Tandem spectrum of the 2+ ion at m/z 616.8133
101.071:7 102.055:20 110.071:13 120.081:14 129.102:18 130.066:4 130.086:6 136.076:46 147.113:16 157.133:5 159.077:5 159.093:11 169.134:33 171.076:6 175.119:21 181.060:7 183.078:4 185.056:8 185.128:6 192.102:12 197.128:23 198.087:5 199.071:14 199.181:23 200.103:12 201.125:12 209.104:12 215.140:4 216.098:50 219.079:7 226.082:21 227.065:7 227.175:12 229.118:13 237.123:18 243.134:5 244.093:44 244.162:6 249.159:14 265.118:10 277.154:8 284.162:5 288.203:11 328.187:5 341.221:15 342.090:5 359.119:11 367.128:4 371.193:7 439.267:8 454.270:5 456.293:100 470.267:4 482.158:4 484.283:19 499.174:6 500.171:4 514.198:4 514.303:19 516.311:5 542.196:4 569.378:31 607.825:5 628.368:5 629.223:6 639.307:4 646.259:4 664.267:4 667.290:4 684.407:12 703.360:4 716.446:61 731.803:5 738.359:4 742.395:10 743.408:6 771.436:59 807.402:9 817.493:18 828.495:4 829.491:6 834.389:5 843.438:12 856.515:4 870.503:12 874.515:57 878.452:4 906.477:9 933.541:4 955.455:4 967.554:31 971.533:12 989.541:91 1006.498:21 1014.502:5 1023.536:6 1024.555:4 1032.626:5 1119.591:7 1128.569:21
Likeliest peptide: NEDGTFIPAIR
Posterior probability: 90%
Molecular formula: C54H85N15O18
Explained intensity: 43%
Bonds covered: 8 of 10
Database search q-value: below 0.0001
Observed mass: 1231.612 Da
Stretches of unproven order: N1-E2, P8-A9
Ion assignments:
102.06 → imm E
120.08 → imm F
157.13 → internal AI-CO
159.08 → internal GT
175.12 → y_1
185.13 → internal AI
216.10 → a_2
226.08 → b_2-H2O
227.07 → b_2-NH3
244.09 → b_2
288.20 → y_2
342.09 → b_3-NH3
359.12 → b_3
439.27 → y_4-NH3
456.29 → y_4
499.17 → b_5-H2O
569.38 → y_5
716.45 → y_6
817.49 → y_7
874.52 → y_8
971.53 → y_9-H2O
989.54 → y_9
Likely co-fragmented peptide: YTPVSGIPELR, 2+, precursor 616.34. Ions: b_2 265.12, y_6 684.41, y_7 771.44, y_8 870.50, y_9 967.55

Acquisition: Peptides were produced with trypsin as the protease. The spectra come from Orbitrap Exploris 480, and fragmentation was by HCD.